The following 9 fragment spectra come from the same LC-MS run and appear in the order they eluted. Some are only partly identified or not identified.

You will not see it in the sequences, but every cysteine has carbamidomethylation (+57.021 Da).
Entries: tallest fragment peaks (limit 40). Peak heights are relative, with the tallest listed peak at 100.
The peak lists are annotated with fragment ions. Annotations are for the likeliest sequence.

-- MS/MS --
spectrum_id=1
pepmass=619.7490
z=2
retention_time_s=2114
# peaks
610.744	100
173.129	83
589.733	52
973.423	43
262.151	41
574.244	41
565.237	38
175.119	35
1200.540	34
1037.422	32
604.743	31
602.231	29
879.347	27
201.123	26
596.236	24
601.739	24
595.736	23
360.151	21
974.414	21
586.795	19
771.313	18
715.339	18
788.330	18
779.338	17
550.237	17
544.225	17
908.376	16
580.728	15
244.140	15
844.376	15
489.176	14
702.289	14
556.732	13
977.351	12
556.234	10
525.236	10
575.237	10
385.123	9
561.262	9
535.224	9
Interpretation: no confident match

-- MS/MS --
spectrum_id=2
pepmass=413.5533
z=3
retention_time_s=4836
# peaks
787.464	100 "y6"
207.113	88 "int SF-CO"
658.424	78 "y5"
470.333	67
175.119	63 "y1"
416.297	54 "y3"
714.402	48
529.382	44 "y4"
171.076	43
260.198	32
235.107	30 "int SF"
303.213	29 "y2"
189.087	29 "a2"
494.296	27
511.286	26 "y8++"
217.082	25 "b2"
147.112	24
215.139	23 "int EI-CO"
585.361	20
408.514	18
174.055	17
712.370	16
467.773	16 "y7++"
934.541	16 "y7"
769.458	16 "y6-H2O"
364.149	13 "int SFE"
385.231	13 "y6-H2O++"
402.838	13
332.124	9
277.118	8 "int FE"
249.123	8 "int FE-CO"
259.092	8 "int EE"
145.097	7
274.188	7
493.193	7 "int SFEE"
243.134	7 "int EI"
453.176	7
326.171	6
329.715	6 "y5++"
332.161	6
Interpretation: TDSFEEIIKR picked at isotope +1
Certainty: 0.99
Alternatives: none

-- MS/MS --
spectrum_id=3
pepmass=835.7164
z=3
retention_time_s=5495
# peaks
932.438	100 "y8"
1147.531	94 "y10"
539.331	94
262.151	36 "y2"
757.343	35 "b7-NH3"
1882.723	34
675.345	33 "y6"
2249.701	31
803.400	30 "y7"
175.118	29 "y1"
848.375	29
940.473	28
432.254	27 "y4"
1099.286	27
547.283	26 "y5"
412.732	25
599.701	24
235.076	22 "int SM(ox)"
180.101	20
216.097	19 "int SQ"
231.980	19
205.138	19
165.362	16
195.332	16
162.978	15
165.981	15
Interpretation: LAQANFEVSM(ox)SYSQEQQDAVSR picked at isotope +1
Certainty: 0.85
Alternatives: none

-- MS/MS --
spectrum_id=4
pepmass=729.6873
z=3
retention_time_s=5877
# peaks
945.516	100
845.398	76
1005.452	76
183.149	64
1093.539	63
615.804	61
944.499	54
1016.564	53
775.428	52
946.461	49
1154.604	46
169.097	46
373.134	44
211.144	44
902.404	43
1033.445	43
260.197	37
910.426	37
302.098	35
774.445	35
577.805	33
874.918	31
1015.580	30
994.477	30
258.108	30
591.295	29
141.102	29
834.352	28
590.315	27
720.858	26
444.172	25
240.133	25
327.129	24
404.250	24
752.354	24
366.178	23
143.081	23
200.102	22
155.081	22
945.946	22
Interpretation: no peptide assigned

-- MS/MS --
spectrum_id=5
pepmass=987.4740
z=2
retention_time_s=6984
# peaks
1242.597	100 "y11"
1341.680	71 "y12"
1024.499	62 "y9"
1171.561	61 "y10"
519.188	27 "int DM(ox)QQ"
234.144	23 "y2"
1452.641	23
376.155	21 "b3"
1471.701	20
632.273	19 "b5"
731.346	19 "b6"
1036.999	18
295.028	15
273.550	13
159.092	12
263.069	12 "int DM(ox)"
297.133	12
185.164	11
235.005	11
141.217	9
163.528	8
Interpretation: IDM(ox)QQVAFTQFDEAVSK picked at isotope +1
Certainty: 0.90
Alternatives: none

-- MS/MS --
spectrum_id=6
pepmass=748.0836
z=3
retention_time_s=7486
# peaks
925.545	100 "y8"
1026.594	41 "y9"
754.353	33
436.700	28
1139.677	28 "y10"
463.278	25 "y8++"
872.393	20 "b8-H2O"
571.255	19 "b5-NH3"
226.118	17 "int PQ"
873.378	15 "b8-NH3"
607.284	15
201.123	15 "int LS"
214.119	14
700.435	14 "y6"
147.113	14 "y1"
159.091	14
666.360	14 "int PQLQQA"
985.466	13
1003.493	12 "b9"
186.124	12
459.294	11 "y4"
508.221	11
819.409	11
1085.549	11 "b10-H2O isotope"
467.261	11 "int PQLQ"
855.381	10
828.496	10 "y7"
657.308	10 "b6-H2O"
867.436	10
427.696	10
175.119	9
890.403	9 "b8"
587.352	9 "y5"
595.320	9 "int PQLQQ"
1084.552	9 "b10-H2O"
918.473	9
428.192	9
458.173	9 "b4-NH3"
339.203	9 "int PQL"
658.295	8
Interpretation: QTMNLSQSLVITPQLQQAIK picked at isotope +1
Certainty: 0.99
Alternatives: none

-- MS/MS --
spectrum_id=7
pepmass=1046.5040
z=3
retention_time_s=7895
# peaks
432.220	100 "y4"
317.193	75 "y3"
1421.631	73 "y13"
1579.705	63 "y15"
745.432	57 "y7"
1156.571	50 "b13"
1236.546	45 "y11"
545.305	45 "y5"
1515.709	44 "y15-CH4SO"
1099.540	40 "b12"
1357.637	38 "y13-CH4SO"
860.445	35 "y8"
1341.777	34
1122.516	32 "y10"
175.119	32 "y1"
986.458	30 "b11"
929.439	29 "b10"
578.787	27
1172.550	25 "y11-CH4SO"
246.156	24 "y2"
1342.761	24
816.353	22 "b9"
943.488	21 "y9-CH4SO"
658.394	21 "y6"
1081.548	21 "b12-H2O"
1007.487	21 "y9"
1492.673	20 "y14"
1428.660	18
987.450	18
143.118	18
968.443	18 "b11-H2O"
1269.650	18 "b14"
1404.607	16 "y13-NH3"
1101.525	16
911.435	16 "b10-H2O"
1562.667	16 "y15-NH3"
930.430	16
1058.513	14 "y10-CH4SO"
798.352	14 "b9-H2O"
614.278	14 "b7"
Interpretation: GPSLSGDMALGIGISTVSAGQNDM(ox)DSLIDAAR picked at isotope +2
Certainty: 0.99
Alternatives: none

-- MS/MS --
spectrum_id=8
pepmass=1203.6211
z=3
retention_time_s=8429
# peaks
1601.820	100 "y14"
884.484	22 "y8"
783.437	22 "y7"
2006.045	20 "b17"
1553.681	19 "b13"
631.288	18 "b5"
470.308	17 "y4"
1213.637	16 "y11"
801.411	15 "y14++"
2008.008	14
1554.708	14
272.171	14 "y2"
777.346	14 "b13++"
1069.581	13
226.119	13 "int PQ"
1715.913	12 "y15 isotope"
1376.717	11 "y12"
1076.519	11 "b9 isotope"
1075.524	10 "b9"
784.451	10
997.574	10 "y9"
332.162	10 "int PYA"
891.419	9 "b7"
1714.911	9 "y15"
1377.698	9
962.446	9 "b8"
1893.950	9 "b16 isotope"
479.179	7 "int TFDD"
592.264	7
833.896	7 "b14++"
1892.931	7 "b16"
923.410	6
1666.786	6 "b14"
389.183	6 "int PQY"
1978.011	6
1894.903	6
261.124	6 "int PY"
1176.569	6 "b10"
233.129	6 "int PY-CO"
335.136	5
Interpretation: MDREVPYALTFDDILLLPQYSEITPTDVVPR picked at isotope +2
Certainty: 0.99
Alternatives: none

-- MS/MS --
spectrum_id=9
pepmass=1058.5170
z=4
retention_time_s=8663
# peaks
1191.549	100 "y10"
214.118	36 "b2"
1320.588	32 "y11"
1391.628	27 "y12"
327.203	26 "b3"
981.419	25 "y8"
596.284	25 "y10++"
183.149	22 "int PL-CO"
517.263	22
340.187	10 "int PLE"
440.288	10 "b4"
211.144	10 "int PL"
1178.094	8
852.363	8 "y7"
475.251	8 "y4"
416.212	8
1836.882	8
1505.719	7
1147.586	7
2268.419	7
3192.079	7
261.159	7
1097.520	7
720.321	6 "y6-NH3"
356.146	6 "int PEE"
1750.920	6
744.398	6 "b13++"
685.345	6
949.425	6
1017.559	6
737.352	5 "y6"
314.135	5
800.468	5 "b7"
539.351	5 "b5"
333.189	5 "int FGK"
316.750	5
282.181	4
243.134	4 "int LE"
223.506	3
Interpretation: VNILVNFFGKPEEYVFGDFN(deam)GPLELAEPIEDFDNDVK
Certainty: 0.85
Alternatives: none

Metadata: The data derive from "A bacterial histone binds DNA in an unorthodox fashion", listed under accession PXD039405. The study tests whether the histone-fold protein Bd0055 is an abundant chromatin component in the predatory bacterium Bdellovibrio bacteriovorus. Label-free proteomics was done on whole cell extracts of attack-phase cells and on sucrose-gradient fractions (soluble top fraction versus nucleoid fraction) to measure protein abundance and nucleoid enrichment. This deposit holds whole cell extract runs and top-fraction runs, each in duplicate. The sample: organism: Bdellovibrio bacteriovorus; material: cells; extract: whole cell extract; method: Q Exactive, HCD, 120 min gradient. The sample was digested using trypsin. Method used for fragmentation: HCD.